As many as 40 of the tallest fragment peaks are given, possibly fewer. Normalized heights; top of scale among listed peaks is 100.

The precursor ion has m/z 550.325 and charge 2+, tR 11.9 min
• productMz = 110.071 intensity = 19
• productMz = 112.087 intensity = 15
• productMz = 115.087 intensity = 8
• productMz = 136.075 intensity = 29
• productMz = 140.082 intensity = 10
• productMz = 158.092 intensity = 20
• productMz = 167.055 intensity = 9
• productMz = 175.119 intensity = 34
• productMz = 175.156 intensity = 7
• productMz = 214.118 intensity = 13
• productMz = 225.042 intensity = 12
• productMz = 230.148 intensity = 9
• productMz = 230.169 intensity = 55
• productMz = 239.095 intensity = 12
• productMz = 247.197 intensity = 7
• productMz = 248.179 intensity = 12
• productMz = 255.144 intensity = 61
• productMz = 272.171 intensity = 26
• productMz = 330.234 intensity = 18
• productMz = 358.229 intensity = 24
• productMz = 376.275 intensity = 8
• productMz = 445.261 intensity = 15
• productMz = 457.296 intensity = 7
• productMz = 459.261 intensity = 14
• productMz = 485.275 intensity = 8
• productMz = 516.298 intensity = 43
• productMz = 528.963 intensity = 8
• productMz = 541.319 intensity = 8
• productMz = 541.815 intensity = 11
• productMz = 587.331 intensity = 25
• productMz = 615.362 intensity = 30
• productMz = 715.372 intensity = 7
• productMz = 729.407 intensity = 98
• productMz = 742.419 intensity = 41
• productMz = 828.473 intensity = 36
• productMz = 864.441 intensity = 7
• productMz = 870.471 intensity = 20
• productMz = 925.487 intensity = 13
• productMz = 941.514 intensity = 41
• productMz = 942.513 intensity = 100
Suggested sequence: (tmt)-QSAVNVPR
Confidence in the match: secure
Elemental formula: C44[13C]4H83N14[15N]O14
Calculated monoisotopic mass: 1098.6348 Da
Matched intensity: 59%
Bonds covered: 7 of 7
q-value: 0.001
Observed mass: 1098.635 Da
Residues the ladder does not order: none
Assignments: 112.09 imm. R-NH3, 158.09 y1-NH3, 175.12 y1, 214.12 int(VN), 230.17 intact tag, 255.14 y2-NH3, 272.17 y2, 330.23 a1, 358.23 b1, 445.26 b2, 485.28 y4, 516.30 b3, 541.32 p-H2O 2+, 541.82 p-NH3 2+, 615.36 b4, 729.41 b5, 742.42 y7, 828.47 b6

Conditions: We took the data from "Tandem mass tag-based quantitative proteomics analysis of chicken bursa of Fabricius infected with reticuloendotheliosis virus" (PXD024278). The sample was taken from Gallus gallus. Sample conditions: strain: specific-pathogen-free chicken; material: bursa of Fabricius; fraction: 8. Protease: trypsin. Measured on Q Exactive Plus (HCD).